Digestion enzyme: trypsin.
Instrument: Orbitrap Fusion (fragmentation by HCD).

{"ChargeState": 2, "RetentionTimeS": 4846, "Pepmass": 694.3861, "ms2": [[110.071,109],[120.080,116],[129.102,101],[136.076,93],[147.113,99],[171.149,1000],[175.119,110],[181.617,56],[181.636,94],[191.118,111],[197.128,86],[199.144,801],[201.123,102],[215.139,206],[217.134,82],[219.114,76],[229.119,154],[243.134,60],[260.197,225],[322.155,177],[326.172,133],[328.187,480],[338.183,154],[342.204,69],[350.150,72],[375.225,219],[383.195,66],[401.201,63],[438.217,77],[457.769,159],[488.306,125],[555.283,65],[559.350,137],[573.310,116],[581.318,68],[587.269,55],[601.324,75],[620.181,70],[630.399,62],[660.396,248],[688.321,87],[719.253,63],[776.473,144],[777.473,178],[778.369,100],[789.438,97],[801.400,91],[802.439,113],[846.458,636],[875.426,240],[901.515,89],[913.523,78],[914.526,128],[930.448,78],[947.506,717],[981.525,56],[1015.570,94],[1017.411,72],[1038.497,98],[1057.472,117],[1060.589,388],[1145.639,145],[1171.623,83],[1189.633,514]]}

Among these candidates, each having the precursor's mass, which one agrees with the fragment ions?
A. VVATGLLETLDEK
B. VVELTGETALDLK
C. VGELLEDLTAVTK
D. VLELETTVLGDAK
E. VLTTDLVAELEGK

B, peptide VVELTGETALDLK.

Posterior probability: 0.99
Peak assignments:
| m/z | ion |
|---|---|
| 129.102 | y1-18 |
| 147.113 | y1 |
| 171.149 | a2 |
| 197.128 | internal LT-18 |
| 199.144 | b2 |
| 201.123 | internal VE-28 |
| 215.139 | internal LT |
| 229.119 | internal VE |
| 243.134 | internal EL |
| 260.197 | y2 |
| 328.187 | b3 |
| 342.204 | internal VEL |
| 375.225 | y3 |
| 401.201 | internal ELTG |
| 488.306 | y4 |
| 559.350 | y5 |
| 660.396 | y6 |
| 789.438 | y7 |
| 846.458 | y8 |
| 947.506 | y9 |
| 1060.589 | y10 |
| 1171.623 | y11-18 |
| 1189.633 | y11 |